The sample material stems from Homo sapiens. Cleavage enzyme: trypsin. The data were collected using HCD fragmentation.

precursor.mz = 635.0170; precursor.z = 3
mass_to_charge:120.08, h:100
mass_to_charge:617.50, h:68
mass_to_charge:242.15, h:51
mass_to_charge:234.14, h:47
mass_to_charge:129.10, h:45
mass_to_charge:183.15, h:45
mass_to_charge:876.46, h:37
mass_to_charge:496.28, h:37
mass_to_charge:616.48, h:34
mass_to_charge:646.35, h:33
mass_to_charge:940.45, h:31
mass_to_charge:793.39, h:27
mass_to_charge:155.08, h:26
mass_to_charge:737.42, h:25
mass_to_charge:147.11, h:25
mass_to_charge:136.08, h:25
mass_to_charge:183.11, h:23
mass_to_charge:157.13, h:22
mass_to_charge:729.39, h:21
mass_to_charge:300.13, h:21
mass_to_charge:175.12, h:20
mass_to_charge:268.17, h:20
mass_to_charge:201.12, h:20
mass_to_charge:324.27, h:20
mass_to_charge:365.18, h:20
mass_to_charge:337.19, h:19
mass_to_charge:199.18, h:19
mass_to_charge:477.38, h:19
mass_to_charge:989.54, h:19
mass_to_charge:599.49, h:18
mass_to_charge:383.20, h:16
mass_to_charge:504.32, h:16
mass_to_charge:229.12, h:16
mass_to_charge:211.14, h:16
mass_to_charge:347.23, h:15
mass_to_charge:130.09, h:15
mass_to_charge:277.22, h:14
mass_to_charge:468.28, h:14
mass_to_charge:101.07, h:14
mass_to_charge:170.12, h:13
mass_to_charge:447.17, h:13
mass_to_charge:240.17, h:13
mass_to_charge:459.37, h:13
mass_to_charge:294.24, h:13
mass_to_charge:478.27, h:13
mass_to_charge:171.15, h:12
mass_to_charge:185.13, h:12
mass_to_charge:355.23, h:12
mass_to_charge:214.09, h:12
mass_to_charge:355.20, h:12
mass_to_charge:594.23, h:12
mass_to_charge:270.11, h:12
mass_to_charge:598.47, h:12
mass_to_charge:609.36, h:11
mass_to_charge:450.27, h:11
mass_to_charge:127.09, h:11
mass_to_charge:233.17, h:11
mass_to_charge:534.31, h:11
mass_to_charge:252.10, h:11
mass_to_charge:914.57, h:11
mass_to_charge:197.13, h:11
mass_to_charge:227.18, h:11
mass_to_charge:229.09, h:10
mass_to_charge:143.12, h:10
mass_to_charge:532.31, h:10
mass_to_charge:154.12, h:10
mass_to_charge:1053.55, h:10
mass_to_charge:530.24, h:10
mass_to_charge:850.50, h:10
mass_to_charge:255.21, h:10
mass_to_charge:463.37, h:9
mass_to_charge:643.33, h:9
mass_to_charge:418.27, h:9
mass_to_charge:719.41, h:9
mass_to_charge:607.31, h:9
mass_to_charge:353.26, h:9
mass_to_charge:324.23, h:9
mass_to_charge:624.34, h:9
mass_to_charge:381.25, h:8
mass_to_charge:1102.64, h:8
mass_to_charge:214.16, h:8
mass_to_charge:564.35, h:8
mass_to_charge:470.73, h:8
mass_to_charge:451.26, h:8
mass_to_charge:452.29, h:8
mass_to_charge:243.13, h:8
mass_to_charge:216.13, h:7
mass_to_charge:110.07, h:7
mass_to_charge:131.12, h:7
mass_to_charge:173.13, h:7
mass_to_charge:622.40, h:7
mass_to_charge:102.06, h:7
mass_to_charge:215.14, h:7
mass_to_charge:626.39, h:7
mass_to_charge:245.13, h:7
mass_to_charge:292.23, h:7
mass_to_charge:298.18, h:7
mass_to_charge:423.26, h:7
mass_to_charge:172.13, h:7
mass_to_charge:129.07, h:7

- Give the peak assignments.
  147.11 is y1 +K, 234.14 is y2 +S, 347.23 is y3 +I, 418.27 is y4 +A, 532.31 is y5 +N, 646.35 is y6 +N, 793.39 is y7 +M(ox), 940.45 is y8 +F, 470.73 is y8++, 1053.55 is y9 +L, 229.12 is b2 +LD, 383.20 is b4 +GP, 496.28 is b5 +I, 609.36 is b6 +L, 737.42 is b7 +Q, 850.50 is b8 +I, 129.10 is y1-H2O, 130.09 is y1-NH3, 216.13 is y2-H2O, 729.39 is y7-CH4SO, 876.46 is y8-CH4SO, 989.54 is y9-CH4SO, 365.18 is b4-H2O, 478.27 is b5-H2O, 719.41 is b7-H2O, 201.12 is a2, 355.20 is a4, 268.17 is internal-GPI, 270.11 is internal-DGP, 300.13 is internal-NNA, 324.23 is internal-PIL, 355.23 is internal-ILQ, 381.25 is internal-GPIL, 447.17 is internal-M(ox)NNA, 452.29 is internal-PILQ, 101.07 is imm Q, 120.08 is imm F

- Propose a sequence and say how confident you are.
  LDGPILQILFM(ox)NNAISK [0.99]

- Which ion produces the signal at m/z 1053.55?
  The peak at m/z 1053.55 comes from y9, that is, the last 9 residues (LFMNNAISK), charge 1+.

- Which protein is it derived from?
  Zinc finger CCHC domain-containing protein 8 (ZCCHC8, Q6NZY4), residues 90 to 106.